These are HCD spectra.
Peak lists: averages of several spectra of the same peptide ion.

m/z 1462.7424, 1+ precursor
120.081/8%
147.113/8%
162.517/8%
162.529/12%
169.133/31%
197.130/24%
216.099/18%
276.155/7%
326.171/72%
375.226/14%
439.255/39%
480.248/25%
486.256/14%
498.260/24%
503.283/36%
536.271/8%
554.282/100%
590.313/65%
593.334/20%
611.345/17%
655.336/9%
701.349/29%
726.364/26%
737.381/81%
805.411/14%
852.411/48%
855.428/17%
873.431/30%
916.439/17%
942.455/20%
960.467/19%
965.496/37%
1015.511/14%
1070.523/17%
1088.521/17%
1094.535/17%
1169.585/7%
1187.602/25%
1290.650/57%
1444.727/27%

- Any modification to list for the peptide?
  No modifications to list.

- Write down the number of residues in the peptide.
  Residues: 13.

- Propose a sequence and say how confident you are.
  ATPVELDFSQVEK
Confidence: 0.99

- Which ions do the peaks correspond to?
  120.081 = imm F, 147.113 = y1, 169.133 = int. PV-CO, 197.130 = int. PV, 216.099 = int. SQ, 276.155 = y2, 326.171 = int. PVE, 375.226 = y3, 439.255 = int. PVEL, 498.260 = b5, 503.283 = y4, 554.282 = int. PVELD, 590.313 = y5, 593.334 = b6-H2O, 611.345 = b6, 701.349 = int. PVELDF, 726.364 = b7, 737.381 = y6, 852.411 = y7, 855.428 = b8-H2O, 873.431 = b8, 942.455 = b9-H2O, 960.467 = b9, 965.496 = y8, 1070.523 = b10-H2O, 1088.521 = b10, 1094.535 = y9, 1169.585 = b11-H2O, 1187.602 = b11, 1290.650 = y11, 1444.727 = p-H2O

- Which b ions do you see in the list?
  b5, b6, b7, b8, b9, b10 and b11.

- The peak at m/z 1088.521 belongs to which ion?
  The peak at m/z 1088.521 is b10: the first 10 residues (ATPVELDFSQ), charge 1+.